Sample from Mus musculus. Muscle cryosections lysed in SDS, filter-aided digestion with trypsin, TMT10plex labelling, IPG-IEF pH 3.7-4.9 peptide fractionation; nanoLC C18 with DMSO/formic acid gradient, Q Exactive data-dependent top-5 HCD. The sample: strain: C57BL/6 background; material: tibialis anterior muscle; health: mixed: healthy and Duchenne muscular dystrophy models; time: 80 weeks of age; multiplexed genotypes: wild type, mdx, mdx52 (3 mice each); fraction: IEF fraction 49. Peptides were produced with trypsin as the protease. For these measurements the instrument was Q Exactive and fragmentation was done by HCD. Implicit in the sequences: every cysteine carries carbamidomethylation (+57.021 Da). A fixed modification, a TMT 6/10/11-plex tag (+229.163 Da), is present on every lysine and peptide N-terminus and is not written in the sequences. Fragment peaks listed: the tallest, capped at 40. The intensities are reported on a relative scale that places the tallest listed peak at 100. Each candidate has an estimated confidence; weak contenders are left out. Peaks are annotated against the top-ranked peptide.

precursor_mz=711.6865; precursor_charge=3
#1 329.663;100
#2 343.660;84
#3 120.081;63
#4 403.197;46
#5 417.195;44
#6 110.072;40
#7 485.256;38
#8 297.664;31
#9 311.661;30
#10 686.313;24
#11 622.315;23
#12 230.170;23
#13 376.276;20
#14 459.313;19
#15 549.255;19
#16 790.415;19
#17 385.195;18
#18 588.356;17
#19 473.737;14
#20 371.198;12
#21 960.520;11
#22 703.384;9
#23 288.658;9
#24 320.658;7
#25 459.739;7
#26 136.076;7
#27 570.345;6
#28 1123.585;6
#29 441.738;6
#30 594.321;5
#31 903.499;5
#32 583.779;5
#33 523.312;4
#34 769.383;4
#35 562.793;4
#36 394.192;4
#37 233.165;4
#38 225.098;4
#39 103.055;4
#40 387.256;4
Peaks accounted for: y1 +K (376.276) | y2 +M(+15.99) (523.312) | b3 +GM(+15.99)D (549.255) | b4 +H (686.313) | b4 2+ (343.660) | b5 2+ +F (417.195) | b6 2+ +L (473.737) | b8 2+ +YG (583.779) | y2-CH4SO (459.313) | y3-CH4SO (588.356) | y4-CH4SO (703.384) | y5-CH4SO (790.415) | y6-CH4SO (903.499) | y7-CH4SO (960.520) | y8-CH4SO (1123.585) | b3-CH4SO (485.256) | b4-CH4SO (622.315) | b5-CH4SO (769.383) | imm H (110.072) | imm F (120.081) | imm Y (136.076) | cleaved tag (230.170)
Top hit: GM(+15.99)DHFLYGLSDEM(+15.99)K, probability 0.99
Modified residues: oxidation on M2 and oxidation on M13
Elemental formula: C88[13C]8H147N19[15N]2O29S2
Precursor mass error: +2.5 ppm
Share of listed intensity explained: 62%
Bond coverage: 7 of 13
Taxon: Mus musculus
Neutral mass: 2132.038 Da